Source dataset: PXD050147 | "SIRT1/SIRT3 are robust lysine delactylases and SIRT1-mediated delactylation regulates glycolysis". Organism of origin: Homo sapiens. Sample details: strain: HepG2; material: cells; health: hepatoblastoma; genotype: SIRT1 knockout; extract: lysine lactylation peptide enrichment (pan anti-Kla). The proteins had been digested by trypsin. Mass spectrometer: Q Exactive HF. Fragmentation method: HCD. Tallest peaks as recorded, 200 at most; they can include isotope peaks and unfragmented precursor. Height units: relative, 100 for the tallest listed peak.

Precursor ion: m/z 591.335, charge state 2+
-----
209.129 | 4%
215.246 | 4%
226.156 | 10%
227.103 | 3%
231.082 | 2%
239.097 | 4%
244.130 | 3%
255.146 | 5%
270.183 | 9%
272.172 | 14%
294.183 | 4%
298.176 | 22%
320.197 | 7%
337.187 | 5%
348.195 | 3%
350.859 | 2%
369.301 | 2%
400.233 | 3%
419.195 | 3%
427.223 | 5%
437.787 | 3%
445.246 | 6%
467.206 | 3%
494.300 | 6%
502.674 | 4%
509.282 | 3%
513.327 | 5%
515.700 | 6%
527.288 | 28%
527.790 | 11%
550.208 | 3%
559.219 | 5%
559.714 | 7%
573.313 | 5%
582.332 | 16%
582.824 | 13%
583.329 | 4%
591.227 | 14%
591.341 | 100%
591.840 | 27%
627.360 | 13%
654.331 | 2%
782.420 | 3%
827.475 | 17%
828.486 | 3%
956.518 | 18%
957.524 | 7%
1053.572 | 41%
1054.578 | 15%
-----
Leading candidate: KPEK(lac)NLQPR
Estimated confidence: 75%
Not ruled out: none in contention
Observed mass: 1180.655 Da
Fragment assignments: 272.172 y2, 400.233 y3, 627.360 y5, 827.475 y6, 956.518 y7, 1053.572 y8, 527.288 y8++, 226.156 b2, 255.146 y2-NH3, 209.129 b2-NH3, 337.187 b3-H2O, 582.332 p-H2O++, 582.824 p-NH3++, 591.341 p++, 227.103 int. PE, 427.223 int. PEK(lac), 527.790 y8++ iso1, 583.329 p-NH3++ iso1, 591.840 p++ iso1, 828.486 y6 iso1, 957.524 y7 iso1, 1054.578 y8 iso1